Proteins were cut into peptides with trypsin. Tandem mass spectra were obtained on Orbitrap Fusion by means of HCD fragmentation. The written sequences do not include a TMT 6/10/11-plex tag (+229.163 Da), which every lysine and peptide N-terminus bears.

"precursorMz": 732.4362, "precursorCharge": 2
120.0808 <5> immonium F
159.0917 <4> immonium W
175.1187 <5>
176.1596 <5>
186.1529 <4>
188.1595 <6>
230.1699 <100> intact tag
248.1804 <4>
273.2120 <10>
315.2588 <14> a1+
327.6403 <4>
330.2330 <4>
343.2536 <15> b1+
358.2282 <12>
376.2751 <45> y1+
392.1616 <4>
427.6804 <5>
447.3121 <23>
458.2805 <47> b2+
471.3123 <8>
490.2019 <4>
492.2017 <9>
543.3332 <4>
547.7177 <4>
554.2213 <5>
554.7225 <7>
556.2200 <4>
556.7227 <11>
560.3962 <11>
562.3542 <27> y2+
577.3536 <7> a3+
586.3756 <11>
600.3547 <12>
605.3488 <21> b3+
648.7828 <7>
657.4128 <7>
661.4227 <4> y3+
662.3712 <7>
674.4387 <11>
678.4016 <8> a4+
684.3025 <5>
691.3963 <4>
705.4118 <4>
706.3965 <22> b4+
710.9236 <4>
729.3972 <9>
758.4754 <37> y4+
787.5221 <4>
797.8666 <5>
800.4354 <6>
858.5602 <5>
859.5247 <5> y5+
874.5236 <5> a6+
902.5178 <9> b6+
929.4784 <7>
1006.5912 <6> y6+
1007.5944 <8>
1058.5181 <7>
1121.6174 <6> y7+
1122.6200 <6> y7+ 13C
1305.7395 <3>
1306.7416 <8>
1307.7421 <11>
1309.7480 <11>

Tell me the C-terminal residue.
K (lysine).

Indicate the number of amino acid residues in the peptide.
A total of 8 residues.

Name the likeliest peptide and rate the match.
IDFTPVWK
Confidence: 99%